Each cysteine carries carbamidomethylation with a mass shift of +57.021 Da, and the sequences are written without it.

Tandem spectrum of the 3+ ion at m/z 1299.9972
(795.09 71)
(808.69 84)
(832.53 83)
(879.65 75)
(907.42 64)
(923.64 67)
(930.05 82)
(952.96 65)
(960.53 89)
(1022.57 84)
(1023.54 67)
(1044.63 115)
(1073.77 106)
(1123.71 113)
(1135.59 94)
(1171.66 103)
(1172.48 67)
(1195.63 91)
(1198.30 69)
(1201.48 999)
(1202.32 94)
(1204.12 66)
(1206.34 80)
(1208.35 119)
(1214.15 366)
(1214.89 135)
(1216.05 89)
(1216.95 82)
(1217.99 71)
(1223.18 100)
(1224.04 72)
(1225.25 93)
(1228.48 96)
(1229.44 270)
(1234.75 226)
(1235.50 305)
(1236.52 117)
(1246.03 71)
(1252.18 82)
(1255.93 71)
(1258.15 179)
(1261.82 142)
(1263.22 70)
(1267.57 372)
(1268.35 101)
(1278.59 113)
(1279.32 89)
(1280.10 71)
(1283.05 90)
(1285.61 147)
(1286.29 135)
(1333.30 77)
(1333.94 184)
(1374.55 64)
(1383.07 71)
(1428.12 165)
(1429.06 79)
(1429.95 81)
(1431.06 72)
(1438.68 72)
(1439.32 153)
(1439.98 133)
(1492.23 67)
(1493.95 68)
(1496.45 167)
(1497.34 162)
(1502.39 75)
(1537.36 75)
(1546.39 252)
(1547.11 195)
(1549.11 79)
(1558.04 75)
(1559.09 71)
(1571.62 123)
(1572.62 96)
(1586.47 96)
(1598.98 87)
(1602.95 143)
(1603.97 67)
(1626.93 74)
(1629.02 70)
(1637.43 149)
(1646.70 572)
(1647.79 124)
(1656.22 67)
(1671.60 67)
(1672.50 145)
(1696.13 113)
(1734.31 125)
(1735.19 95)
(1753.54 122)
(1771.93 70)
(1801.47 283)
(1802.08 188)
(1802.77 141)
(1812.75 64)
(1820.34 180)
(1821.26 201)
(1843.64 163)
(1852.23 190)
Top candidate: VPTPNVSLVDLVAELNQEVTAEEVNAALKEAAEGDLK and a sodium ion in place of a proton (+21.982 Da), position not fixed by the fragments
Estimated probability: 40%
Alternatives: something else, 60%
Neutral mass: 3896.970 Da
Peak annotations:
832.53  y8
960.53  y9
1073.77  y10
930.05  y18++
1438.68  y27++
1496.45  y28++
907.42  b9
1022.57  b10
1135.59  b11
1234.75  b12
1235.50  b23++
1734.31  b33++
1820.34  b35++
1771.93  b17-H2O
1753.54  b34-H2O++
1023.54  b10 13C

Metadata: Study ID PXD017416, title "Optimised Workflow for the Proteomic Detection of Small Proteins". The analysed material came from Bacillus subtilis subsp. subtilis str. 168. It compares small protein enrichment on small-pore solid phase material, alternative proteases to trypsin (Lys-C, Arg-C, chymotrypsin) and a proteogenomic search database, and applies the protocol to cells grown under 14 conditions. Sample conditions: strain: 168 trp+; material: cells (intracellular proteins); extract: Arg-C digest; method: LTQ Orbitrap Elite, CID. Digestion: trypsin. For these spectra the fragmentation method was CID. Fragment masses are of low resolution, good to about 0.5 m/z.